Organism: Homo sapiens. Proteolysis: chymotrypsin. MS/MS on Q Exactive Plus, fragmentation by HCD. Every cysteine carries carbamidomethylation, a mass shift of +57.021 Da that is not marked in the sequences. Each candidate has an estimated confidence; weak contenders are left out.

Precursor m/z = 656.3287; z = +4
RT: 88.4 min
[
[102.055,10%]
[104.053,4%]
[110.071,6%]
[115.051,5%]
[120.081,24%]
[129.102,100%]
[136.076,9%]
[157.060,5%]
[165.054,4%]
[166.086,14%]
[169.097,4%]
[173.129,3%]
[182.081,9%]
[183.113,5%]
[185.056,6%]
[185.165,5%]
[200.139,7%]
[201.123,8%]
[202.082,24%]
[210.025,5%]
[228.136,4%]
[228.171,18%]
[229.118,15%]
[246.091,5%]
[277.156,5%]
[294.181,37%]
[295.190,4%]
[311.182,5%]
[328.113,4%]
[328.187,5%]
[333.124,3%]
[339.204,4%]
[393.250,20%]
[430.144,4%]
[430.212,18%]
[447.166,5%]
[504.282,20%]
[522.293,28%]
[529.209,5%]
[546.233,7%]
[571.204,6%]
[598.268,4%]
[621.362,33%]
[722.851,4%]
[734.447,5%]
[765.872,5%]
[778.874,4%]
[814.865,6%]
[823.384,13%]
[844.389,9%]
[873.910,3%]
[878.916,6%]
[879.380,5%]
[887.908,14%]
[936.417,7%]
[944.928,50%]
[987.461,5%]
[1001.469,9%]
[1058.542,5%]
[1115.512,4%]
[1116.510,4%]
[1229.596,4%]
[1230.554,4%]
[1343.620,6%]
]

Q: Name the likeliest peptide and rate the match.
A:
1) SNMNVIDRKPYPDDENLVEVKF, probability 99%

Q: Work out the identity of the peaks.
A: 102.055 immonium E, 104.053 immonium M, 120.081 immonium F, 136.076 immonium Y, 166.086 y1, 185.056 b2-NH3, 200.139 internal NL-CO, 201.123 internal ID-CO, 202.082 b2, 228.136 internal NL, 228.171 internal VK, 229.118 internal ID, 246.091 internal NM, 277.156 y2-NH3, 294.181 y2, 311.182 y5^2+, 328.113 internal PDD, 328.187 internal VID, 333.124 b3, 393.250 y3, 430.144 b4-NH3, 447.166 b4, 504.282 y4-H2O, 522.293 y4, 529.209 b5-NH3, 546.233 b5, 621.362 y5, 734.447 y6, 765.872 b13^2+, 814.865 b14-NH3^2+, 823.384 b14^2+, 887.908 b15^2+, 936.417 b16-NH3^2+, 944.928 b16^2+, 1001.469 b17^2+, 1058.542 b9